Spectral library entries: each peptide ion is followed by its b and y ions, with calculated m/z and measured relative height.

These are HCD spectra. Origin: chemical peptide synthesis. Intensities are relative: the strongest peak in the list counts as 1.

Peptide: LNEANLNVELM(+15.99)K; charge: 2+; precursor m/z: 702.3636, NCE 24
• 147.113 → 0.147 y1
• 228.134 → 0.904 b2
• 294.148 → 0.281 y2
• 357.177 → 0.548 b3
• 407.232 → 0.313 y3
• 428.214 → 0.316 b4
• 488.760 → 0.022 y8 2+
• 524.279 → 0.020 y9 2+
• 536.275 → 0.643 y4
• 542.257 → 0.196 b5
• 588.800 → 0.133 y10 2+
• 635.343 → 0.320 y5
• 645.822 → 0.215 y11 2+
• 655.341 → 0.170 b6
• 749.386 → 1.000 y6
• 769.384 → 0.047 b7
• 862.470 → 0.508 y7
• 868.452 → 0.101 b8
• 976.513 → 0.898 y8
• 997.495 → 0.054 b9
• 1047.550 → 0.737 y9
• 1110.579 → 0.028 b10
• 1176.593 → 0.606 y10
• 1257.614 → 0.028 b11
• 1290.636 → 0.070 y11

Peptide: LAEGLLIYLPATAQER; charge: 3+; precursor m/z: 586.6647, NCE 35
• 175.119 → 0.286 y1
• 185.128 → 0.060 b2
• 252.132 → 0.019 y4 2+
• 304.162 → 0.032 y2
• 314.171 → 0.023 b3
• 371.193 → 0.047 b4
• 386.701 → 0.295 y7 2+
• 432.220 → 0.026 y3
• 484.277 → 0.098 b5
• 503.257 → 0.102 y4
• 597.361 → 0.211 b6
• 604.305 → 0.234 y5
• 675.342 → 0.218 y6
• 710.445 → 0.124 b7
• 772.395 → 1.000 y7
• 873.508 → 0.103 b8
• 885.479 → 0.079 y8
• 1048.542 → 0.057 y9
• 1161.626 → 0.016 y10

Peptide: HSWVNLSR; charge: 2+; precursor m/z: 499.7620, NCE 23
• 175.119 → 0.092 y1
• 225.098 → 0.789 b2
• 411.178 → 0.117 b3
• 489.278 → 0.164 y4
• 510.246 → 0.098 b4
• 588.346 → 0.226 y5
• 737.373 → 0.136 b6
• 774.426 → 0.977 y6
• 861.458 → 1.000 y7

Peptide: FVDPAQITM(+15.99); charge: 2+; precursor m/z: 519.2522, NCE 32
• 166.053 → 1.000 y1
• 247.144 → 0.113 b2
• 267.101 → 0.647 y2
• 362.171 → 0.180 b3
• 380.185 → 0.080 y3
• 508.244 → 0.046 y4
• 530.261 → 0.061 b5
• 658.320 → 0.175 b6
• 676.333 → 0.040 y6
• 771.404 → 0.062 b7

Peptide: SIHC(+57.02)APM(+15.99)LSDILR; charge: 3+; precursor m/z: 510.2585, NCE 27
• 175.119 → 0.079 y1
• 201.123 → 0.056 b2
• 285.129 → 0.017 b5 2+
• 288.203 → 0.062 y2
• 302.177 → 0.043 y5 2+
• 333.655 → 0.582 b6 2+
• 338.182 → 0.061 b3
• 358.719 → 0.016 y6 2+
• 401.287 → 0.215 y3
• 407.173 → 0.542 b7 2+
• 463.715 → 0.150 b8 2+
• 480.763 → 0.286 y8 2+
• 507.231 → 0.097 b9 2+
• 516.314 → 0.514 y4
• 569.250 → 0.310 b5
• 603.346 → 1.000 y5
• 664.826 → 0.074 y11 2+
• 716.430 → 0.651 y6
• 813.338 → 0.352 b7
• 863.466 → 0.076 y7
• 926.422 → 0.022 b8

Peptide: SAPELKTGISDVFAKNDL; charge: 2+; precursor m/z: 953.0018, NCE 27
• 159.076 → 0.046 b2
• 247.129 → 0.011 y2
• 256.129 → 0.029 b3
• 361.172 → 0.063 y3
• 385.172 → 0.135 b4
• 489.267 → 0.312 y4
• 498.256 → 0.161 b5
• 550.285 → 0.014 b11 2+
• 560.304 → 0.227 y5
• 599.819 → 0.025 b12 2+
• 626.351 → 0.056 b6
• 673.354 → 0.012 b13 2+
• 704.378 → 0.055 y13 2+
• 707.372 → 0.163 y6
• 708.872 → 0.017 b14 2+
• 727.398 → 0.127 b7
• 760.920 → 0.130 y14 2+
• 772.920 → 0.029 b15 2+
• 784.420 → 0.046 b8
• 806.441 → 0.094 y7
• 825.441 → 0.009 y15 2+
• 829.941 → 0.185 b16 2+
• 873.967 → 1.000 y16 2+
• 887.455 → 0.346 b17 2+
• 897.504 → 0.110 b9
• 909.486 → 0.037 y17 2+
• 921.468 → 0.050 y8
• 984.536 → 0.021 b10
• 1008.500 → 0.104 y9
• 1099.563 → 0.094 b11
• 1121.584 → 0.030 y10
• 1178.605 → 0.133 y11
• 1198.631 → 0.110 b12
• 1279.653 → 0.221 y12
• 1345.700 → 0.093 b13
• 1407.748 → 0.112 y13
• 1416.737 → 0.132 b14
• 1520.832 → 0.040 y14
• 1544.832 → 0.023 b15
• 1649.875 → 0.016 y15

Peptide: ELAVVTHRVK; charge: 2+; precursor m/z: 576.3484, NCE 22
• 147.113 → 0.092 y1
• 243.134 → 0.219 b2
• 246.181 → 0.119 y2
• 314.171 → 0.433 b3
• 370.232 → 0.038 y6 2+
• 402.282 → 0.137 y3
• 413.239 → 0.378 b4
• 419.767 → 0.320 y7 2+
• 453.761 → 0.109 b8 2+
• 455.285 → 0.630 y8 2+
• 503.296 → 0.517 b9 2+
• 511.827 → 0.221 y9 2+
• 512.308 → 1.000 b5
• 539.341 → 0.213 y4
• 613.356 → 0.055 b6
• 640.389 → 0.669 y5
• 739.457 → 0.800 y6
• 750.414 → 0.032 b7
• 838.526 → 0.248 y7
• 906.516 → 0.082 b8
• 909.563 → 0.227 y8
• 1005.584 → 0.067 b9